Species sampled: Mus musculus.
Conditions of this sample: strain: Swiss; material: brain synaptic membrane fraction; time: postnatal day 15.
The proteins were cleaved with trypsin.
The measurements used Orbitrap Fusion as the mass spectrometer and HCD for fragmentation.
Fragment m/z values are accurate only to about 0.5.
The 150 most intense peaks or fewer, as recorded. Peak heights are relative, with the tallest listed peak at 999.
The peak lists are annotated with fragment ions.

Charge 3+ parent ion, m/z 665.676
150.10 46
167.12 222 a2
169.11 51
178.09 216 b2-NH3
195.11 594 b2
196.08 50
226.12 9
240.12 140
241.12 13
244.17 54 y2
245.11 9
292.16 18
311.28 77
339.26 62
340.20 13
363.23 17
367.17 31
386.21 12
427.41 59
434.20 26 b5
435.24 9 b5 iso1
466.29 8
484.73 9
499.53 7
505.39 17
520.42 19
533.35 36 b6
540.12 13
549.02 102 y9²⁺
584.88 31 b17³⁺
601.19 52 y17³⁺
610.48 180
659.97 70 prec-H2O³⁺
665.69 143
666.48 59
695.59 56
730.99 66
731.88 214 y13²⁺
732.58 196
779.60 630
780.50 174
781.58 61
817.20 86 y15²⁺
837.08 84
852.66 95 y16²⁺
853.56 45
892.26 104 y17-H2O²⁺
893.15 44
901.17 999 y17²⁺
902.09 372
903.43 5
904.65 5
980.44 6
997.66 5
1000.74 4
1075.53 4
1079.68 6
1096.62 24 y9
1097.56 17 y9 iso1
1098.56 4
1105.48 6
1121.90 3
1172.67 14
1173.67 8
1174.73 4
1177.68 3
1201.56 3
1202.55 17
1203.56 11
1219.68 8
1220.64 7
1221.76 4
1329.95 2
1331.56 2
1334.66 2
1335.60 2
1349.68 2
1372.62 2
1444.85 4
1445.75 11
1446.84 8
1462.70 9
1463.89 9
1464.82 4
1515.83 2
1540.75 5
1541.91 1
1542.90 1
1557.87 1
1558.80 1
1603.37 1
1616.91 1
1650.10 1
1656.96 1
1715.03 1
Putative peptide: GHPAAVPGPDVPRDRNDPK (0.90)
Mods: none
Calculated mass: 1994.0082 Da
Explained intensity: 50%
Bonds covered: 7 of 18
Protein: Melanoma-associated antigen E1 (Magee1, Q6PCZ4)
Taxon: Mus musculus